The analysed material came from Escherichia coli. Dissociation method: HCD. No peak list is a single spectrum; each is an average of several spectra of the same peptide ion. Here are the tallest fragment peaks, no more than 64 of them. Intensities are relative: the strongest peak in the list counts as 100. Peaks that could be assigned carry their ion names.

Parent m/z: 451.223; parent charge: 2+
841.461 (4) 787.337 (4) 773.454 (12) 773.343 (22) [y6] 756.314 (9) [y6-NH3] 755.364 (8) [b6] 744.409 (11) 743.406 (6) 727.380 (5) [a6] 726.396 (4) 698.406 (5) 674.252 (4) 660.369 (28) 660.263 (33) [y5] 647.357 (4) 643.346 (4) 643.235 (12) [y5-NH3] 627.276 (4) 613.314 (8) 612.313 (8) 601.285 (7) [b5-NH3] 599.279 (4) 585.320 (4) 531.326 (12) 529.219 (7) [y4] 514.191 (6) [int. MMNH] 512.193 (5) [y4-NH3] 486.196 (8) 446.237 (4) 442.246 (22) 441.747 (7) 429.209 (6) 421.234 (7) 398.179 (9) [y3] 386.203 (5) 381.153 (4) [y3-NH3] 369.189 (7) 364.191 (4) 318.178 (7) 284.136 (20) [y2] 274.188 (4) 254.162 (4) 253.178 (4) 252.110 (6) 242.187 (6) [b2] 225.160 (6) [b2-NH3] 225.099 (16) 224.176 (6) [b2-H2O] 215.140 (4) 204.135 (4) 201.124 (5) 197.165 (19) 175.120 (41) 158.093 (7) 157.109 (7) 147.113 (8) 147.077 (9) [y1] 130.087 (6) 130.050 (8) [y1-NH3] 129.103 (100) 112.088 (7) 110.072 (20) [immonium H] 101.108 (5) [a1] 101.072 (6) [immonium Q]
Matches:
  KLMMNHQ - confident
Molecular formula: C37H64N12O10S2
Share of listed intensity explained: 32%
Protein match: Threonine synthase (thrC, P00934)
Protein positions: 422-428
Protein's organism: Escherichia coli
Order not shown by the fragments: none